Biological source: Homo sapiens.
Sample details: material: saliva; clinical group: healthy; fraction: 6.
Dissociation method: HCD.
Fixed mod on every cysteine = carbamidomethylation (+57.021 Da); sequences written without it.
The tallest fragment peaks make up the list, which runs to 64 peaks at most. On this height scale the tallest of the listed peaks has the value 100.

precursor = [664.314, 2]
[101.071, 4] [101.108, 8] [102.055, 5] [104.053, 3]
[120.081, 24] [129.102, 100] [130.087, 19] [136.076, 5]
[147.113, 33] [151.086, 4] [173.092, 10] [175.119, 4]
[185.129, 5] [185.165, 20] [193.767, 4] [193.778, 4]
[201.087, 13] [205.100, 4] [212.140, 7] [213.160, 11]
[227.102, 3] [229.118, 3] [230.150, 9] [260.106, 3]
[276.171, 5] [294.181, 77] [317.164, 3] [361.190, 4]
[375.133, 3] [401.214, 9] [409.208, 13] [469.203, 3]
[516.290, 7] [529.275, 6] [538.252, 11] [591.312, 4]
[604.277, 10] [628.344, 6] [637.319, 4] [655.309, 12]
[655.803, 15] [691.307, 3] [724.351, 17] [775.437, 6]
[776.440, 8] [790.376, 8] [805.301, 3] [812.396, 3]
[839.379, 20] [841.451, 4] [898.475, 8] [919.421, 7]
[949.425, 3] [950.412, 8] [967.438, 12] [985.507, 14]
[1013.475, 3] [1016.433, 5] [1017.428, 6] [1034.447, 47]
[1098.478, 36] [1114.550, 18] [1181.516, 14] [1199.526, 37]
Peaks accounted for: y1+ = 147.113; y2+ = 294.181; y3+ = 409.208; y4+ = 538.252; y5+ = 637.319; y6+ = 724.351; y7+ = 839.379; y8+ = 967.438; y9+ = 1098.478; y10+ = 1199.526; b2+ = 230.150; b3+ = 361.190; b5+ = 604.277; b6+ = 691.307; b7+ = 790.376; b8+ = 919.421; b9+ = 1034.447; b10+ = 1181.516; y1-H2O+ = 129.102; y1-NH3+ = 130.087; y2-H2O+ = 276.171; y8-H2O+ = 949.425; y8-NH3+ = 950.412; b2-H2O+ = 212.140; b9-H2O+ = 1016.433; b9-NH3+ = 1017.428; a1+ = 101.108; precursor-H2O++ = 655.309; precursor-NH3++ = 655.803; internal-VE = 229.118; internal-MQ = 260.106; internal-MQD = 375.133; Q immonium = 101.071; E immonium = 102.055; M immonium = 104.053; F immonium = 120.081
Peptide call: KTMQDSVEDFK, probability 0.99
PTMs: none | Molecular formula: C56H90N14O21S | Explained intensity: 76% | Bond coverage: 10 of 10 | From protein: Keratin, type II cytoskeletal 4 (KRT4, P19013) | Position in protein: 214-224 | Organism: Homo sapiens | Observed mass: 1326.613 Da | Residues the ladder does not order: none